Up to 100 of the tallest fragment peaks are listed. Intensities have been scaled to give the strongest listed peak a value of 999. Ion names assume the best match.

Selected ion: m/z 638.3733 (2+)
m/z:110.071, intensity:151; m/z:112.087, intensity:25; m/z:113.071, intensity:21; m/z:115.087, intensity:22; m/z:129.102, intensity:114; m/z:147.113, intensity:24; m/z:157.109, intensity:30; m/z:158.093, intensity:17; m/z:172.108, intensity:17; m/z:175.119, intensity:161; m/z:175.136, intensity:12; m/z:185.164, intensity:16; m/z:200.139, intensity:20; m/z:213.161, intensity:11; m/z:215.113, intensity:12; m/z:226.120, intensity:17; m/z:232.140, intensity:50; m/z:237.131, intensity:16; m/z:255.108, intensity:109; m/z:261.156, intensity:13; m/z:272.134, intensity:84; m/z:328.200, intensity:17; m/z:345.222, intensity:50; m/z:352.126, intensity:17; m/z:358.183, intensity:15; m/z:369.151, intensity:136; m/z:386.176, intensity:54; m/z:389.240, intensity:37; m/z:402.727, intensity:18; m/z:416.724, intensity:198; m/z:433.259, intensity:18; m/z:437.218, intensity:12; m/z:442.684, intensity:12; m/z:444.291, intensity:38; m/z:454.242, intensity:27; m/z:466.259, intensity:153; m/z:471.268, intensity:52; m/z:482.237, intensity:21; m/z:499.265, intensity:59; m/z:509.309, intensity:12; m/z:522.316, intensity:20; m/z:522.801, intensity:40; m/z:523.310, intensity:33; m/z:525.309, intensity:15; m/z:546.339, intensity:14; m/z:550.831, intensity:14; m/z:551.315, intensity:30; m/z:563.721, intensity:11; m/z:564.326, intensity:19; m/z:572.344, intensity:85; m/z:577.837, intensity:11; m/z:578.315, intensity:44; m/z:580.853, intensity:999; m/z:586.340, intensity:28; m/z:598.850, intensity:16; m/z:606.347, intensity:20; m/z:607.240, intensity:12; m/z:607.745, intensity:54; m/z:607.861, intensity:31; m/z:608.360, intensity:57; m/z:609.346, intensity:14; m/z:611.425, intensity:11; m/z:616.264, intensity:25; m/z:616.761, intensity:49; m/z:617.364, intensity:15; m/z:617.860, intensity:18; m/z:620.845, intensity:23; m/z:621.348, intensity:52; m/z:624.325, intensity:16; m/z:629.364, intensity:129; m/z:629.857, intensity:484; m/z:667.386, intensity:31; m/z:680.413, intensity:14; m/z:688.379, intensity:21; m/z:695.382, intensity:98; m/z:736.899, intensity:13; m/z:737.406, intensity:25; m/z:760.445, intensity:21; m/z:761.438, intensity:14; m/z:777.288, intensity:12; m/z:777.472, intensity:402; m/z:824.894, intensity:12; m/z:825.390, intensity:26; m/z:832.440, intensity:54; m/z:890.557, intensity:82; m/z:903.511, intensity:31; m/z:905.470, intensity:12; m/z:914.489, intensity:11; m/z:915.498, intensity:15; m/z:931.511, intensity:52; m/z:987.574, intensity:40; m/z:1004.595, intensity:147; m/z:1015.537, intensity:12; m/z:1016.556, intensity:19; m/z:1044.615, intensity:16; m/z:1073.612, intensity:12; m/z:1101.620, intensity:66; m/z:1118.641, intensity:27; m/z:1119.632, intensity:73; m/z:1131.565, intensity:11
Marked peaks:
mz,ion
175.12,y(1)
232.14,y(2)
345.22,y(3)
444.29,y(4)
680.41,y(6)
777.47,y(7)
389.24,y(7) 2+
890.56,y(8)
1004.60,y(9)
580.85,y(10) 2+
272.13,b(2)
386.18,b(3)
499.27,b(4)
695.38,b(6)
832.44,b(7)
416.72,b(7) 2+
931.51,b(8)
466.26,b(8) 2+
522.80,b(9) 2+
1101.62,b(10)
551.32,b(10) 2+
157.11,y(1)-H2O
158.09,y(1)-NH3
215.11,y(2)-NH3
328.20,y(3)-NH3
564.33,y(5)-NH3
760.45,y(7)-NH3
987.57,y(9)-NH3
572.34,y(10)-NH3 2+
255.11,b(2)-NH3
369.15,b(3)-NH3
482.24,b(4)-NH3
914.49,b(8)-NH3
358.18,a(3)
471.27,a(4)
667.39,a(6)
903.51,a(8)
629.36,prec-H2O 2+
629.86,prec-NH3 2+
185.16,int(VI-CO)
213.16,int(VI)
546.34,int(PVHVI)
110.07,imm. H
112.09,imm. R-NH3
Peptide: DRNIPVHVIGR, very likely, 90%
Explained intensity: 77%; Source protein: Multifunctional fusion protein (murB, B2UPW2); Protein's organism: Akkermansia muciniphila

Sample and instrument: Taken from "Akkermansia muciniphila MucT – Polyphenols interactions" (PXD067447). Origin (species): Akkermansia muciniphila ATCC BAA-835. Conditions of this sample: strain: MucT (ATCC BAA-835); material: cells; medium: basal medium; treatment: vehicle control; time: 21 h. Digestion: trypsin. Measured on Orbitrap Exploris 480 (HCD).